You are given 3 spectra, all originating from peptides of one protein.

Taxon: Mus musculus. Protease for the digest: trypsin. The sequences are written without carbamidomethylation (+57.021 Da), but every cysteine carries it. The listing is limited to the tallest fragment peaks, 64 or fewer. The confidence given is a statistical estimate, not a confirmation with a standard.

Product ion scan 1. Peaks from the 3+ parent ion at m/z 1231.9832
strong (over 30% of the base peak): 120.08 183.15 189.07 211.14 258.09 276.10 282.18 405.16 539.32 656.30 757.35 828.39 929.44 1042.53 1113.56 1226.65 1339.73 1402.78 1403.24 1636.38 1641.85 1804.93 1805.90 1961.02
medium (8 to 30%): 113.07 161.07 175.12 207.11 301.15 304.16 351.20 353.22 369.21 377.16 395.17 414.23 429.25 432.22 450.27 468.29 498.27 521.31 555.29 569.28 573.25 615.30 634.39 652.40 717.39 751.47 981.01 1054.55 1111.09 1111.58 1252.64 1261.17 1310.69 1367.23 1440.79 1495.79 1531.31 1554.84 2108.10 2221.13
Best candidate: GMSFPIASVALVNSVLFGVYSNTLLALTATSHQER
Certainty: very strong
Alternatives: none
Assignments: 175.12 -> y1, 304.16 -> y2, 432.22 -> y3, 569.28 -> y4, 656.30 -> y5, 757.35 -> y6, 828.39 -> y7, 929.44 -> y8, 1042.53 -> y9, 1113.56 -> y10, 1226.65 -> y11, 1339.73 -> y12, 1440.79 -> y13, 1554.84 -> y14, 1641.85 -> y15, 1804.93 -> y16, 1961.02 -> y18, 981.01 -> y18 2+, 2108.10 -> y19, 1054.55 -> y19 2+, 2221.13 -> y20, 1111.09 -> y20 2+, 1261.17 -> y23 2+, 1310.69 -> y24 2+, 1367.23 -> y25 2+, 1402.78 -> y26 2+, 1495.79 -> y28 2+, 1531.31 -> y29 2+, 1636.38 -> y31 2+, 189.07 -> b2, 276.10 -> b3, 1252.64 -> y23-NH3 2+, 258.09 -> b3-H2O, 405.16 -> b4-H2O, 615.30 -> b6-H2O, 161.07 -> a2, 183.15 -> internal PI-CO, 211.14 -> internal PI, 282.18 -> internal PIA, 301.15 -> internal VNS, 369.21 -> internal PIAS, 414.23 -> internal LVNS, 429.25 -> internal FPIA, 468.29 -> internal PIASV, 120.08 -> imm. F

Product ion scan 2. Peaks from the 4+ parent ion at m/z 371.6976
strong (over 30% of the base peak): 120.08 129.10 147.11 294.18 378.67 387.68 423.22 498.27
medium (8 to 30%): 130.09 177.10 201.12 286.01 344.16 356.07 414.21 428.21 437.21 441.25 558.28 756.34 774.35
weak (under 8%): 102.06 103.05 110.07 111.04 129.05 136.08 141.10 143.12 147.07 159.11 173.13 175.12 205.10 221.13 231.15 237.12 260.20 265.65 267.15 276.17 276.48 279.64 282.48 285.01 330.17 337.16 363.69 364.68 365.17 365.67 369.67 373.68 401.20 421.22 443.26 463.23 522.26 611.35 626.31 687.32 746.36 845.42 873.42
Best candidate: TYRHESVLGFFK
Certainty: very strong
Alternatives: none
Assignments: 147.11 -> y1, 294.18 -> y2, 441.25 -> y3, 221.13 -> y3 2+, 498.27 -> y4, 611.35 -> y5, 421.22 -> b3, 558.28 -> b4, 279.64 -> b4 2+, 687.32 -> b5, 344.16 -> b5 2+, 774.35 -> b6, 387.68 -> b6 2+, 873.42 -> b7, 437.21 -> b7 2+, 522.26 -> b9 2+, 129.10 -> y1-H2O, 130.09 -> y1-NH3, 276.17 -> y2-H2O, 756.34 -> b6-H2O, 378.67 -> b6-H2O 2+, 428.21 -> b7-H2O 2+, 237.12 -> a2, 746.36 -> a6, 845.42 -> a7, 177.10 -> internal GF-CO, 205.10 -> internal GF, 102.06 -> imm. E, 110.07 -> imm. H, 120.08 -> imm. F, 136.08 -> imm. Y

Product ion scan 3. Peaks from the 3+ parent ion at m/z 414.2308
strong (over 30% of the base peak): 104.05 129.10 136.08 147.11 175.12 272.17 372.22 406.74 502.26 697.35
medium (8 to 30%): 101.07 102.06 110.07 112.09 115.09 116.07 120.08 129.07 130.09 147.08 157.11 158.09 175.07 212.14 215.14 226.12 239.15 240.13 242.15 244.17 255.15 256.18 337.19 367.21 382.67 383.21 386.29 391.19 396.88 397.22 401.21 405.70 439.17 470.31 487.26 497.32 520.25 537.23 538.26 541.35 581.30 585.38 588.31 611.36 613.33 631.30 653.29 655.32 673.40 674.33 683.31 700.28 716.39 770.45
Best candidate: VRLQNQTEPR
Certainty: very strong
Alternatives: none
Assignments: 175.12 -> y1, 272.17 -> y2, 401.21 -> y3, 502.26 -> y4, 256.18 -> b2, 497.32 -> b4, 611.36 -> b5, 157.11 -> y1-H2O, 158.09 -> y1-NH3, 255.15 -> y2-NH3, 383.21 -> y3-H2O, 239.15 -> b2-NH3, 120.08 -> b2-NH3 2+, 101.07 -> imm. Q, 102.06 -> imm. E, 112.09 -> imm. R-NH3

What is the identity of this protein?
Solute carrier family 25 member 45 (Slc25a45, Q8CFJ7).

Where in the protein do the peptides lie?
TYRHESVLGFFK (46-57), GMSFPIASVALVNSVLFGVYSNTLLALTATSHQER (58-92), VRLQNQTEPR (125-134).

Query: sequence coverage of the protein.
The sequence coverage is 57 of 288 residues, equal to 20%.